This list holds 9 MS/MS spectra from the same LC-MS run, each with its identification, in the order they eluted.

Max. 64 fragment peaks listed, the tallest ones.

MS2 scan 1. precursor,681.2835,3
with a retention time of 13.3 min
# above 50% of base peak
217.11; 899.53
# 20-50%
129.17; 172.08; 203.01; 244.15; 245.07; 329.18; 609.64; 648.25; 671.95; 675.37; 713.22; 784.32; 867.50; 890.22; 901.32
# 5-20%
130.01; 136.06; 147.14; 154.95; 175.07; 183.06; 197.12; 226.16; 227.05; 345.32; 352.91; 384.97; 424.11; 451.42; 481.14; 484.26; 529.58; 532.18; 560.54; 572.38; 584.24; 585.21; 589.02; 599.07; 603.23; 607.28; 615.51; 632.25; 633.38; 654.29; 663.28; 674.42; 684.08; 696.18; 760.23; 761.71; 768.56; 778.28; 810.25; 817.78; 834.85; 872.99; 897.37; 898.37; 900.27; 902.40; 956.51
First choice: MIEDQC[Carbamidomethyl]C[Carbamidomethyl]DDNIEM[Oxidation]KPK
Match confidence: very strong, 99%
PTMs: carbamidomethylation on C6, carbamidomethylation on C7 and oxidation on M13
Explained intensity: 33%
Cleavages seen: 7 of 15
Neutral mass: 2040.829 Da
Order taken from the database: M1-I2, D4-Q5, C6-D9, N10-I11, E12-K14
Peak labels:
129.17,y(1)-H2O
147.14,y(1)
217.11,a(2)
226.16,y(2)-H2O
244.15,y(2)
584.24,b(9)++
648.25,y(5)
675.37,prec-H2O+++
713.22,y(11)++
760.23,b(6)-NH3
834.85,y(13)++
899.53,y(14)++

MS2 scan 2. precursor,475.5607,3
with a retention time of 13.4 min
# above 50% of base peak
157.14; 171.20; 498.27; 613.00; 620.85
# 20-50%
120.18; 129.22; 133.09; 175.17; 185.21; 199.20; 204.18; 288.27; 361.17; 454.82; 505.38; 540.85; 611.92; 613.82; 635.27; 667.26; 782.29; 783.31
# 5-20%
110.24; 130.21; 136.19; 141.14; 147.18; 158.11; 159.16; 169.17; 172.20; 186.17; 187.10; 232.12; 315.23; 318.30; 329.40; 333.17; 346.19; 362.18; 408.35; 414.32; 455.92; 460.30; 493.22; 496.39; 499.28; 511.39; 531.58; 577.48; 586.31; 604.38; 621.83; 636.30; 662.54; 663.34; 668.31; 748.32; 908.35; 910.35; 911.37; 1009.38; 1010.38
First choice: ALC[Carbamidomethyl]ATC[Carbamidomethyl]LHHWR
Match confidence: very strong, 99%
PTMs: carbamidomethylation on C3 and carbamidomethylation on C6
Explained intensity: 42%
Cleavages seen: 9 of 10
Neutral mass: 1423.660 Da
Order taken from the database: A1-L2
Peak labels:
157.14,a(2) or y(1)-H2O
175.17,y(1)
185.21,b(2)
318.30,y(4)++
361.17,y(2)
362.18,y(2) 13C
454.82,y(6)++
498.27,y(3)
499.28,y(3) 13C
505.38,y(7)++
540.85,y(8)++
620.85,y(9)++
635.27,y(4)
636.30,y(4) 13C
748.32,y(5)
908.35,y(6)
1009.38,y(7)
1010.38,y(7) 13C

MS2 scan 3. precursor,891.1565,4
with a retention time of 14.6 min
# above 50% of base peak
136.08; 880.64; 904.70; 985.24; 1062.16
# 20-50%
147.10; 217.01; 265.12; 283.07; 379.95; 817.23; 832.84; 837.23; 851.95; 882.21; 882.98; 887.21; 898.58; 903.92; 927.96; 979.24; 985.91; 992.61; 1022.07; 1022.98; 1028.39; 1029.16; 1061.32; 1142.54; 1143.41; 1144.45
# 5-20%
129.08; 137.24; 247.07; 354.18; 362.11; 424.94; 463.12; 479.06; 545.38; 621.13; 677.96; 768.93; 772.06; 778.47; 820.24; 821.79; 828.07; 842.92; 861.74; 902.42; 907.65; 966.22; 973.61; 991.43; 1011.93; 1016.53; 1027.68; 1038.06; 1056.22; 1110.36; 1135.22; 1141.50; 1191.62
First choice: TDYTEGNAASATNTNTHETC[Carbamidomethyl]NKYDKNDTAIIK
Match confidence: strong, 90%
PTMs: carbamidomethylation on C20
Explained intensity: 30%
Cleavages seen: 9 of 31
Neutral mass: 3560.597 Da
Order taken from the database: T1-D2, T4-E5, G6-N7, S10-K22, Y23-D24, K25-D27, T28-I31
Peak labels:
129.08,y(1)-H2O
136.08,imm Y
147.10,y(1)
217.01,b(2)
362.11,b(3)-H2O
379.95,b(3)
463.12,b(4)-H2O
545.38,y(5)
880.64,y(23)+++
902.42,y(8)
927.96,y(25)+++
985.24,y(27)+++
1191.62,b(22)++

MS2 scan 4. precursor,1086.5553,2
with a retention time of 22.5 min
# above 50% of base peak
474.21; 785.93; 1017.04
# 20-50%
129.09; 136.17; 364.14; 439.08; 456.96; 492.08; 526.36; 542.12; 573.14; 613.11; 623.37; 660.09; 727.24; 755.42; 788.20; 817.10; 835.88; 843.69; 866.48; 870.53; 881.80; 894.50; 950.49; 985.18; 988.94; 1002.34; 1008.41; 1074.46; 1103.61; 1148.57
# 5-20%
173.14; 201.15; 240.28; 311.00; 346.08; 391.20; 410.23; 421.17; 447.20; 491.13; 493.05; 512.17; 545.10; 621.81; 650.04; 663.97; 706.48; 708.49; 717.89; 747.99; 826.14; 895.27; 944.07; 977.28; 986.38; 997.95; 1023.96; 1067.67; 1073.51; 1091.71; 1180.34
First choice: TVYGAVSTTGSGTIEGTVSGTVK
Match confidence: strong, 90%
PTMs: none
Explained intensity: 22%
Cleavages seen: 8 of 22
Neutral mass: 2171.096 Da
Order taken from the database: T1-V2, V6-S7, T8-S11, T13-V18, S19-K23
Peak labels:
129.09,y(1)-H2O
136.17,imm Y
173.14,a(2)
201.15,b(2)
346.08,b(3)-H2O
364.14,b(3)
421.17,b(4)
474.21,b(5)-H2O
491.13,y(5)
492.08,b(5)
747.99,y(16)++
1091.71,y(11)
1148.57,y(12)

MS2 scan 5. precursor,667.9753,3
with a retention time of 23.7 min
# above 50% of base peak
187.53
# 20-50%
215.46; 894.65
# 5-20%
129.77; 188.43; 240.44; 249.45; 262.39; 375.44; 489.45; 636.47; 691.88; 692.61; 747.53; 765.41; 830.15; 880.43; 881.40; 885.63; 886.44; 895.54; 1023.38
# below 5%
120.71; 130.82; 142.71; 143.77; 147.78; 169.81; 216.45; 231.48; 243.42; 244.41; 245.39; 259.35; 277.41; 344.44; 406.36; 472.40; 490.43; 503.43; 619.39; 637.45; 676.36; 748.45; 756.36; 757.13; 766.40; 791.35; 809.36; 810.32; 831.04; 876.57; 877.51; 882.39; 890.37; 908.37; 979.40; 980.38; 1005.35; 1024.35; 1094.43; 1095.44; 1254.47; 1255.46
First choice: TIEFEKC[Carbamidomethyl]DVDEFNLDK
Match confidence: very strong, 99%
PTMs: carbamidomethylation on C7
Explained intensity: 62%
Cleavages seen: 11 of 15
Neutral mass: 2000.904 Da
Order taken from the database: T1-I2, K6-D8, D15-K16
Peak labels:
187.53,a(2)
215.46,b(2)
262.39,y(2)
344.44,b(3)
375.44,y(3)
489.45,y(4)
636.47,y(5)
637.45,y(5) 13C
691.88,y(11)++
756.36,y(12)++
765.41,y(6)
766.40,y(6) 13C
830.15,y(13)++
880.43,y(7)
881.40,y(7) 13C
885.63,y(14)-H2O++
894.65,y(14)++
1023.38,b(8)
1024.35,b(8) 13C

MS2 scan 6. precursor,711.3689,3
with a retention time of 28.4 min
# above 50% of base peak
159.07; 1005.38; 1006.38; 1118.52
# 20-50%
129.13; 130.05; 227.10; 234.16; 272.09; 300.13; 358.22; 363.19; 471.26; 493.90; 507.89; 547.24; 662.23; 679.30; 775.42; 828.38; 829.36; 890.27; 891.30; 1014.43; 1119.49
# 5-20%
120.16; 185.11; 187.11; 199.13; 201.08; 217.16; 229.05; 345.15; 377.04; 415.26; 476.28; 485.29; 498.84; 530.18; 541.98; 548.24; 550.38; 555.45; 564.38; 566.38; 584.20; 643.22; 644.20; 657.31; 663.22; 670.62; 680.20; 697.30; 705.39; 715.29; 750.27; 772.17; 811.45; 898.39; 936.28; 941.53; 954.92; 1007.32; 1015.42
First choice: KKTPEMLWLDDLDALESK
Match confidence: very strong, 99%
PTMs: none
Explained intensity: 66%
Cleavages seen: 13 of 17
Neutral mass: 2131.085 Da
Order taken from the database: K1-T3, P4-E5, S17-K18
Peak labels:
129.13,b(2)++ or y(1)-H2O
159.07,imm W
229.05,a(2)
234.16,y(2)
345.15,y(3)-H2O
358.22,b(3)
363.19,y(3)
476.28,y(4)
507.89,b(8)++
530.18,y(5)-NH3
547.24,y(5)
548.24,y(5) 13C
555.45,b(9)-H2O++
564.38,b(9)++
584.20,b(5)
662.23,y(6)
663.22,y(6) 13C
679.30,b(11)++
697.30,b(6)-H2O
705.39,prec-H2O+++
715.29,b(6)
775.42,y(7)
828.38,b(7)
829.36,b(7) 13C
890.27,y(8)
891.30,y(8) 13C
1005.38,y(9)
1006.38,y(9) 13C
1014.43,b(8)
1015.42,b(8) 13C
1118.52,y(10)
1119.49,y(10) 13C

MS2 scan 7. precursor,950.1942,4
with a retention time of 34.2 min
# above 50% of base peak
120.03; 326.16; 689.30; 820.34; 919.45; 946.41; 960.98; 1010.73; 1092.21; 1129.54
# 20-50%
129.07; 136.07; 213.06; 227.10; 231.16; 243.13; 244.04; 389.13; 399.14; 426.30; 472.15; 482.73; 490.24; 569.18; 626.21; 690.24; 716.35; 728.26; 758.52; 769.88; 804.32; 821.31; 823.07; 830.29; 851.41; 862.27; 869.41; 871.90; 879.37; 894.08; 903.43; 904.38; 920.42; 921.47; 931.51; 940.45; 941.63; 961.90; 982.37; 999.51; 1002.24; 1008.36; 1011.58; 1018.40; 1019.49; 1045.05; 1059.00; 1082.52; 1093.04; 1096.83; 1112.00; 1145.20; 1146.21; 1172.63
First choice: ETIQDFNTMFNNC[Carbamidomethyl]YVYNKPGEDVVVMAQTLEK
Match confidence: strong, 90%
PTMs: carbamidomethylation on C13
Explained intensity: 48%
Cleavages seen: 13 of 31
Neutral mass: 3796.748 Da
Order taken from the database: E1-T2, I3-Q4, D5-C13, N17-K18, P19-V23, A27-Q28, L30-K32
Peak labels:
120.03,imm F
129.07,y(1)-H2O
136.07,imm Y
213.06,b(2)-H2O
231.16,b(2)
389.13,y(3)
472.15,b(4)
490.24,y(4)
569.18,b(5)-H2O
689.30,y(6)
690.24,y(6) 13C
716.35,b(6)-H2O
728.26,b(12)++ or y(19)+++
758.52,y(14)++
820.34,y(7)
821.31,y(7) 13C
830.29,b(7)-H2O
879.37,y(16)++
919.45,y(8)
920.42,y(8) 13C
960.98,y(17)++
1010.73,y(18)++
1018.40,y(9)
1019.49,y(9) 13C
1092.21,y(19)++

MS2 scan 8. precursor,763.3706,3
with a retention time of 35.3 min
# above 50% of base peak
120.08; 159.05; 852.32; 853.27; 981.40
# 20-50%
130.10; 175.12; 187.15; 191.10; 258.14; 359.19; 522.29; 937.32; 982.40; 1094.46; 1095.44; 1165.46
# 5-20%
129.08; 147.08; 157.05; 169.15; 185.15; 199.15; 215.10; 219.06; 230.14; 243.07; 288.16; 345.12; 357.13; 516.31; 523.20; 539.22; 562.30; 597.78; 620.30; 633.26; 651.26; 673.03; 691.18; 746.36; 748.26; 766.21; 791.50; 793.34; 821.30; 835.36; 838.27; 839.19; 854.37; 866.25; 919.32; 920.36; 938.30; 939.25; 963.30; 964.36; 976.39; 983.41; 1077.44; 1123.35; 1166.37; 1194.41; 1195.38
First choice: AFGSAQEFVWALESNEYAIR
Match confidence: very strong, 99%
PTMs: none
Explained intensity: 71%
Cleavages seen: 13 of 19
Neutral mass: 2287.090 Da
Order taken from the database: A1-F2, G3-E7, S14-N15
Peak labels:
120.08,imm F
157.05,y(1)-H2O
159.05,imm W
175.12,y(1)
191.10,a(2)
219.06,b(2)
258.14,b(3)-H2O
288.16,y(2)
345.12,b(4)-H2O
359.19,y(3)
522.29,y(4)
523.20,y(4) 13C
562.30,b(6) or b(10)++
597.78,b(11)++
633.26,y(5)-H2O
651.26,y(5)
691.18,b(7)
821.30,b(8)-NH3
835.36,y(7)-NH3
838.27,b(8)
852.32,y(7)
853.27,y(7) 13C
937.32,b(9)
938.30,b(9) 13C
963.30,y(16)++ or y(8)-H2O
981.40,y(8)
982.40,y(8) 13C
1077.44,y(9)-NH3
1094.46,y(9)
1123.35,b(10)
1165.46,y(10)
1166.37,y(10) 13C
1194.41,b(11)
1195.38,b(11) 13C

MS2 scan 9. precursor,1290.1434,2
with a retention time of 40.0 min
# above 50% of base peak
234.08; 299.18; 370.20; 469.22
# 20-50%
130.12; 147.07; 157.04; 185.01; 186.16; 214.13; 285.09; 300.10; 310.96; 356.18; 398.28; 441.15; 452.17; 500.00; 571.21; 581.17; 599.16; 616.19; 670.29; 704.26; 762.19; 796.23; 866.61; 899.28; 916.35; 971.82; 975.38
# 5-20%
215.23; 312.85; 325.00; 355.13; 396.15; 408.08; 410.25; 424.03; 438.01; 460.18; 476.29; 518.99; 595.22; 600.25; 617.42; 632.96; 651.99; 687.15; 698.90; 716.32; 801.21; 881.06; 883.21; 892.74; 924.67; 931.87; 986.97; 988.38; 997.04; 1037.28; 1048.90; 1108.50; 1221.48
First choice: LANVAFSNVEASGVLSHIMYELSQ
Match confidence: strong, 90%
PTMs: none
Explained intensity: 39%
Cleavages seen: 10 of 23
Neutral mass: 2578.272 Da
Order taken from the database: L1-A2, S7-V9, E10-H17, I18-Y20, E21-L22
Peak labels:
147.07,y(1)
157.04,a(2)
185.01,b(2)
234.08,y(2)
299.18,b(3)
370.20,a(4)
398.28,b(4)
441.15,a(5)
452.17,b(5)-NH3
469.22,b(5)
476.29,y(4)
599.16,b(6)-NH3
616.19,b(6)
883.21,y(7)
899.28,b(9)-NH3
916.35,b(9)

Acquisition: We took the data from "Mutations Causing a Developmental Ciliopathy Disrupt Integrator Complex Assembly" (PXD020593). Organisms in this study: Drosophila melanogaster and Homo sapiens. The sample: strain: S2. For digestion, trypsin was used. Acquisition was done on Orbitrap Fusion. Low-resolution MS/MS; allow 0.5 m/z on fragment masses.